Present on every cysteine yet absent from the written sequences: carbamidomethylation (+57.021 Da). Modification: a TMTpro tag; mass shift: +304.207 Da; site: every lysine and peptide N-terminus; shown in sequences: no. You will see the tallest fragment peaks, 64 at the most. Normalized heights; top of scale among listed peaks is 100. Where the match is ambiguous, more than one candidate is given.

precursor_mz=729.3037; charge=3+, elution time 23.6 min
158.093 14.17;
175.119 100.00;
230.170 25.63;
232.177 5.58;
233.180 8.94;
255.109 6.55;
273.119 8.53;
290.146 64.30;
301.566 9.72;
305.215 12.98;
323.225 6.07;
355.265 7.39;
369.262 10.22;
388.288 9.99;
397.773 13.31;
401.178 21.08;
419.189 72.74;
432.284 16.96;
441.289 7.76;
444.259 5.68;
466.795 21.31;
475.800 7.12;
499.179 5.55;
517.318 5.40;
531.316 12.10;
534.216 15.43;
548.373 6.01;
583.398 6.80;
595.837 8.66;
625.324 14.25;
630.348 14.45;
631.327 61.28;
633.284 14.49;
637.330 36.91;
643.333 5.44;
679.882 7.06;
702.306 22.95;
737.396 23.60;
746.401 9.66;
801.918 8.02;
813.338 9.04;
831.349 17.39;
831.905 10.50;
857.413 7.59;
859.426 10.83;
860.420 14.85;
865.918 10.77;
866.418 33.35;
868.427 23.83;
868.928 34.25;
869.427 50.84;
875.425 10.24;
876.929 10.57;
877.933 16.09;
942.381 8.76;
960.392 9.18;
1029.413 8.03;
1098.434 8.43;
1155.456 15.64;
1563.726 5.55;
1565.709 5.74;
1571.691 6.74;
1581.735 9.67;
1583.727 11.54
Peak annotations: y1+ +R 175.119 | y2+ +D 290.146 | y3+ +E 419.189 | y4+ +D 534.216 | y5+ +V 633.284 | b1++ +K 369.262 | b2++ +G 397.773 | y1-NH3+ 158.093 | y2-NH3+ 273.119 | y3-H2O+ 401.178 | y6-H3PO4+ 702.306 | y7-H3PO4+ 831.349 | y8-H3PO4+ 960.392 | b3-H3PO4++ 432.284 | cleaved tag 305.215
Peptide candidates:
1. KGS(+79.97)S(+79.97)EES(+79.97)VDEDR, 98%
Modifications: phosphorylation on S3, phosphorylation on S4 and phosphorylation on S7 | Chemical formula: C67[13C]14H137N18[15N]4O41P3 | Calculated mass: 2184.8876 Da | Mass error: +0.8 ppm | Explained intensity: 38% | Backbone bonds with an ion: 7 of 11 | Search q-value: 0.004 | From protein: Ankyrin-2 (Ank2, Q8C8R3) | Protein positions: 1697-1708 | Organism: Mus musculus | Observed mass: 2184.889 Da | Residues the ladder does not order: S3-S7

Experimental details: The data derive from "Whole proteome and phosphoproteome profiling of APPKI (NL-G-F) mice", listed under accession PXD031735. Sample: Mus musculus. Experimental condition: material: brain. Protease for the digest: trypsin. Recorded with HCD fragmentation (instrument: Q Exactive HF).